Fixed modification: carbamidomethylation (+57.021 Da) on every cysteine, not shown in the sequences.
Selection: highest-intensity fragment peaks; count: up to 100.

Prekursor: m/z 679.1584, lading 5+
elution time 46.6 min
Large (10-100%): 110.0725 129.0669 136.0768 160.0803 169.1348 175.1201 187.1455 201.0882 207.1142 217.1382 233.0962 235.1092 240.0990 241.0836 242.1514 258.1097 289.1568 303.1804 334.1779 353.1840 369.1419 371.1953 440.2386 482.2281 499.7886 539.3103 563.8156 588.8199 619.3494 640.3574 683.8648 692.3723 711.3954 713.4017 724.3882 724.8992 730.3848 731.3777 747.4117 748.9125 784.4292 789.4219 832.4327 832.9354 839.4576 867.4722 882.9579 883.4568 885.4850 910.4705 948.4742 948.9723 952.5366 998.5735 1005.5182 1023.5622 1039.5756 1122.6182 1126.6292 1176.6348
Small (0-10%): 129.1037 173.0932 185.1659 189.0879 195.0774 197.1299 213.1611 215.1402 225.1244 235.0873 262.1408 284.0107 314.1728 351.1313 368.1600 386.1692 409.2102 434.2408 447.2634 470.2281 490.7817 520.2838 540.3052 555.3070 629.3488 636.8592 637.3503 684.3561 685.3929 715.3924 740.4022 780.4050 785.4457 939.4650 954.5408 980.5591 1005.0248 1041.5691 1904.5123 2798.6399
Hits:
* AKDREIATLQEQLMTSEATVHSLQATVHQR [99%]
Modifications: none | Theoretical neutral mass: 3390.7314 Da | Precursor error: +7.1 ppm | Bonds covered: 20 of 29 | Measured neutral mass: 3390.756 Da | Order taken from the database: A1-I6, E11-Q12, S16-E17, A18-V20
Peaks accounted for: 711.3954 y6, 1039.5756 y9, 440.2386 y3, 883.4568 y16^2 isotope, 640.3574 y5, 839.4576 y7, 539.3103 y4, 952.5366 y8, 998.5735 b9, 713.4017 b6, 240.0990 int(QE-18), 1176.6348 y10, 948.9723 y17^2 isotope, 832.9354 y15^2 isotope, 882.9579 y16^2, 353.1840 int(LQE-18), 784.4292 b7, 303.1804 y2, 724.3882 y13^2, 258.1097 int(QE), 832.4327 y15^2, 867.4722 b8-18, 692.3723 b12^2, 242.1514 int(LQ), 588.8199 y10^2, 110.0725 H immonium, 885.4850 b8, 175.1201 y1, 201.0882 int(EA), 499.7886 b9^2, 371.1953 int(LQE), 948.4742 y17^2, 1126.6292 b10, 563.8156 b10^2, 683.8648 b12-17^2, 187.1455 int(TL-28), 748.9125 b13^2, 1005.5182 y18^2 isotope, 233.0962 int(MT), 215.1402 int(TL), 629.3488 y11-18^2, 314.1728 int(EIA), 189.0879 int(TS), 368.1600 int(QEQ-18), 520.2838 y9^2, 173.0932 int(AT), 555.3070 b10-17^2, 980.5591 b9-18, 197.1299 int(TL-18), 740.4022 b13-17^2, 1005.0248 y18^2, 386.1692 int(QEQ), 939.4650 y17-18^2, 490.7817 b9-18^2, 780.4050 y14-17^2, 434.2408 b8-18^2, 715.3924 y13-18^2

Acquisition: Sample: Homo sapiens. Protease used: trypsin. Fragmentation was carried out by HCD.